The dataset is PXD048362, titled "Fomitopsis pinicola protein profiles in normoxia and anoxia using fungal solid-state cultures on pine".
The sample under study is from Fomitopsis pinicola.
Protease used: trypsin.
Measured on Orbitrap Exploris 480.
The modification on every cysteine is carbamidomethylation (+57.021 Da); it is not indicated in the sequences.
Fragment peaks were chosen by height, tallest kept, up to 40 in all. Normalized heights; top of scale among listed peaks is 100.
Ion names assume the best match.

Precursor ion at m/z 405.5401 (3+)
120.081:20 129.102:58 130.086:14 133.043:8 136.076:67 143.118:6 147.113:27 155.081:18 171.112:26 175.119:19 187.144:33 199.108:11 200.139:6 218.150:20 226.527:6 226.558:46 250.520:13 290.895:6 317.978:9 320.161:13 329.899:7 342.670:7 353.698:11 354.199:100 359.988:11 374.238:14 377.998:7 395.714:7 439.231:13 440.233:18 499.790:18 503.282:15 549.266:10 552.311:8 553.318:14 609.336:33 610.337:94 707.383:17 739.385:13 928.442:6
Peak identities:
120.081,immonium F
129.102,y_1-H2O
130.086,y_1-NH3
136.076,immonium Y
147.113,y_1
200.139,y_2-H2O
218.150,y_2
374.238,y_4
503.282,y_5
549.266,b_5
928.442,y_8
Possible peptides:
  ASKDFYEGVAK (firm)
Explained intensity: 30%
Bonds covered: 6 of 10
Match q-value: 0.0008
Protein match: 3-hydroxyisobutyryl-CoA hydrolase (FOMPIDRAFT_126076, S8FBQ0)
Neutral mass: 1213.598 Da
Order not shown by the fragments: A1-K3, D4-F5, G8-V9